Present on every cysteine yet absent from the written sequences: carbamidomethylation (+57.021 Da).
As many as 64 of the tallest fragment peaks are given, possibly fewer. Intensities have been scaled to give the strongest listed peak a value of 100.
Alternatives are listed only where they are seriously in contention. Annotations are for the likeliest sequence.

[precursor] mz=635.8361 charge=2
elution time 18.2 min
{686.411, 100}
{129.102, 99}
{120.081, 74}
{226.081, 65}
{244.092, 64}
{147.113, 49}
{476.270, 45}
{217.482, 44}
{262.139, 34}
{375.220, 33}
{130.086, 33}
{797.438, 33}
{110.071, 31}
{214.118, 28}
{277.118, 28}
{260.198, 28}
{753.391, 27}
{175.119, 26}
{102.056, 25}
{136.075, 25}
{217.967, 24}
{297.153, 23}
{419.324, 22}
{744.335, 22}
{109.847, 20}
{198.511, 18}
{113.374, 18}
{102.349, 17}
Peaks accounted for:
686.411	y6
129.102	y1-18
226.081	b2-18
244.092	b2
147.113	y1
476.270	y4
262.139	y2
375.220	y3
130.086	y1-17
797.438	y7-17
214.118	int(NV)
102.056	a1
Sequence: ENVNQPITLDK
Reliability: 0.99
Elemental formula: C54H91N15O20
Monoisotopic mass: 1269.6565 Da
Precursor error: +0.9 ppm
Explained intensity: 58%
Cleavages seen: 6 of 10
Organism: Anncaliia algerae
Precursor neutral mass: 1269.658 Da
Residues the ladder does not order: E1-N2, V3-Q5, P6-I7

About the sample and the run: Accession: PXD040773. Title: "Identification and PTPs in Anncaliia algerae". The material is from Anncaliia algerae. Recorded for this sample: material: purified polar tubes from germinated spores; extract: total extract: 2.5% SDS with 100 mM DTT. Digestion of the proteins employed trypsin. Note that the data were acquired on Q Exactive HF with HCD fragmentation.